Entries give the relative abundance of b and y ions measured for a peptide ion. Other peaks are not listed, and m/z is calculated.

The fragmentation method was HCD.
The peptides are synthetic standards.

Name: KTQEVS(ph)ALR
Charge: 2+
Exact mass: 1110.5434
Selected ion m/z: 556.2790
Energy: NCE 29
m/e,Intensity (%),annotation
175.119,85.3,y1
230.150,58.8,b2
288.203,20.6,y2
358.208,14.7,b3
359.240,50.0,y3
487.251,29.4,b4
526.238,29.4,y4
586.320,32.3,b5
754.349,17.6,y6
882.408,17.6,y7
983.456,100.0,y8

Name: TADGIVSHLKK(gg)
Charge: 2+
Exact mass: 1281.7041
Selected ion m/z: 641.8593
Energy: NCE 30
m/e,Intensity (%),annotation
173.092,36.0,b2
261.156,38.0,y1
288.119,19.0,b3
345.140,39.0,b4
389.251,35.0,y2
413.251,10.0,y6^2
458.225,17.0,b5
469.793,9.0,y7^2
498.303,29.0,y8^2
502.335,21.0,y3
555.817,49.0,y9^2
557.293,4.0,b6
591.336,17.0,y10^2
639.394,26.0,y4
726.426,75.0,y5
781.384,8.0,b8
825.494,100.0,y6
894.468,13.0,b9
938.578,12.0,y7
995.600,24.0,y8
1022.563,13.0,b10
1110.627,40.0,y9

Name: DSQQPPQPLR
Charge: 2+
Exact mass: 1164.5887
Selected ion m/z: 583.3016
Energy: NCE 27
m/e,Intensity (%),annotation
175.119,3.0,y1
203.066,4.0,b2
305.687,1.0,y5^2
331.125,8.0,b3
354.214,18.0,y6^2
385.256,17.0,y3
459.183,16.0,b4
482.272,1.0,y8^2
556.236,1.0,b5
610.367,10.0,y5
707.420,100.0,y6
781.348,2.0,b7
835.478,10.0,y7

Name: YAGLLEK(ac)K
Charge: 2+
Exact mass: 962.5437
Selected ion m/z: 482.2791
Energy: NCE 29
m/e,Intensity (%),annotation
147.113,47.0,y1
235.108,49.0,b2
292.129,27.0,b3
317.218,81.0,y2
405.213,5.0,b4
446.261,20.0,y3
518.297,7.0,b5
559.345,51.0,y4
672.429,9.0,y5
729.451,100.0,y6
800.488,39.0,y7

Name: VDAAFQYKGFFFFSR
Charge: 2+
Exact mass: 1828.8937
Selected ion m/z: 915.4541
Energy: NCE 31
m/e,Intensity (%),annotation
175.119,12.0,y1
215.103,19.0,b2
262.151,9.0,y2
286.140,47.0,b3
357.177,29.0,b4
409.219,11.0,y3
504.245,13.0,b5
518.274,2.0,y8^2
556.288,13.0,y4
599.806,3.0,y9^2
632.304,8.0,b6
663.835,5.0,y10^2
703.356,14.0,y5
737.369,24.0,y11^2
772.888,12.0,y12^2
795.367,7.0,b7
808.406,39.0,y13^2
850.425,10.0,y6
865.920,8.0,y14^2
907.446,100.0,y7
980.484,3.0,b9
1035.541,55.0,y8
1127.552,2.0,b10
1198.604,55.0,y9
1326.663,36.0,y10
1473.731,17.0,y11
1544.769,3.0,y12

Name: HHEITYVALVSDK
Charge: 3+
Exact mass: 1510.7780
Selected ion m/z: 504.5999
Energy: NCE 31
m/e,Intensity (%),annotation
147.113,12.0,y1
259.130,3.0,b4^2
262.140,14.0,y2
275.125,26.0,b2
281.166,3.0,y5^2
309.653,11.0,b5^2
349.172,54.0,y3
366.219,1.0,y7^2
391.185,11.0,b6^2
404.168,15.0,b3
440.719,10.0,b7^2
448.240,53.0,y4
476.238,4.0,b8^2
517.252,17.0,b4
561.324,44.0,y5
618.299,29.0,b5
632.361,100.0,y6
731.430,31.0,y7
781.363,43.0,b6
880.431,10.0,b7
894.493,9.0,y8
951.468,8.0,b8
995.541,2.0,y9

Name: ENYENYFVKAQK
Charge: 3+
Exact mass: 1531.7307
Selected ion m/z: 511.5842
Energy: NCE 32
m/e,Intensity (%),annotation
147.113,33.0,y1
237.655,7.0,y4^2
244.093,28.0,b2
275.171,11.0,y2
287.190,11.0,y5^2
346.208,49.0,y3
360.724,24.0,y6^2
407.156,23.0,b3
442.255,47.0,y7^2
474.303,59.0,y4
499.277,70.0,y8^2
536.199,12.0,b4
563.798,44.0,y9^2
573.372,79.0,y5
645.330,41.0,y10^2
720.440,100.0,y6
883.504,30.0,y7
997.547,24.0,y8
1126.589,6.0,y9

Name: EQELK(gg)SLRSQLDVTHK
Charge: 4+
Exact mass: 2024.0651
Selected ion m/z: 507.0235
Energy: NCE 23
m/e,Intensity (%),annotation
147.113,5.0,y1
242.648,20.0,y4^2
258.108,8.0,b2
300.161,5.0,y5^2
385.219,18.0,y3
428.574,10.0,y11^3
484.288,22.0,y4
509.286,75.0,y12^3
542.299,11.0,y9^2
546.981,32.0,y13^3
581.307,5.0,b14^3
589.995,31.0,y14^3
593.315,6.0,b9^2
598.841,21.0,y10^2
599.315,49.0,y5
626.994,10.0,b15^3
632.681,6.0,y15^3
642.357,100.0,y11^2
657.344,6.0,b10^2
771.400,10.0,b12^2

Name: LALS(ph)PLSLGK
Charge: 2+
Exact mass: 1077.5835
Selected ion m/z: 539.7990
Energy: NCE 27
m/e,Intensity (%),annotation
147.113,6.0,y1
185.128,100.0,b2
204.134,25.0,y2
298.213,10.0,b3
307.697,2.0,y6^2
317.218,16.0,y3
404.250,27.0,y4
447.738,95.0,y8^2
465.211,3.0,b4
483.257,42.0,y9^2
517.334,6.0,y5
562.264,1.0,b5
614.387,97.0,y6
675.348,2.0,b6
781.386,59.0,y7
894.470,67.0,y8
965.507,35.0,y9

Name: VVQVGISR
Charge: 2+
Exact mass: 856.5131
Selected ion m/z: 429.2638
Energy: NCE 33
m/e,Intensity (%),annotation
175.119,87.0,y1
199.144,20.0,b2
262.151,16.0,y2
327.203,15.0,b3
330.195,3.0,y6^2
375.235,11.0,y3
432.257,66.0,y4
531.325,66.0,y5
659.383,100.0,y6
758.452,14.0,y7